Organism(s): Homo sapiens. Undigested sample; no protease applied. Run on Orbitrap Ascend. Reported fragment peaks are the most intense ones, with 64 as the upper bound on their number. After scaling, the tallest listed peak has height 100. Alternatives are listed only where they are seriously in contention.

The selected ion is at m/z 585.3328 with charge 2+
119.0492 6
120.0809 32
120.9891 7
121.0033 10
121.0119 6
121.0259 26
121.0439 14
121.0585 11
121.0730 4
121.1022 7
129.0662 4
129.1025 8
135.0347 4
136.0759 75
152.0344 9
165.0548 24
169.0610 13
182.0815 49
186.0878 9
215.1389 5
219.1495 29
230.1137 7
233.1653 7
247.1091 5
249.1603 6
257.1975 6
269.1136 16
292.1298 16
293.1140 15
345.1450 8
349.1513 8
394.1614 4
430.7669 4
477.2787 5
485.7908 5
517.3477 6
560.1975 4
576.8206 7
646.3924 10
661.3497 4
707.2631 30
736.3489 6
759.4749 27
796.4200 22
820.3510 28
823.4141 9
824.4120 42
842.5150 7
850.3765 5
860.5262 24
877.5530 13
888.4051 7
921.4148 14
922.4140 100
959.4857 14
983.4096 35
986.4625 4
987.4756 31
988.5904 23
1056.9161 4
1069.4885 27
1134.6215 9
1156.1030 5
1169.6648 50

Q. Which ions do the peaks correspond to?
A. 120.0809 imm. F | 136.0759 imm. Y | 182.0815 y1 | 257.1975 b2 | 292.1298 y2-H2O | 293.1140 y2-NH3 | 394.1614 y3-NH3 | 430.7669 b7(2+) | 485.7908 b8-H2O(2+) | 517.3477 b4 | 576.8206 p-NH3(2+) | 646.3924 b5 | 759.4749 b6 | 842.5150 b7-H2O | 860.5262 b7 | 988.5904 b8 | 1169.6648 p

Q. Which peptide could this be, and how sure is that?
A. KKFLELTQY
Confidence: 99%

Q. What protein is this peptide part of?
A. Phospholipid-transporting ATPase VB (ATP10B, O94823), residues 1013 to 1021.

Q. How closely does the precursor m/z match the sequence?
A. The computed m/z is 585.3319; the error is therefore +1.6 ppm.

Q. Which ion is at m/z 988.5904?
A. m/z 988.5904 is identified as b8, representing the first 8 residues (KKFLELTQ), charge 1+.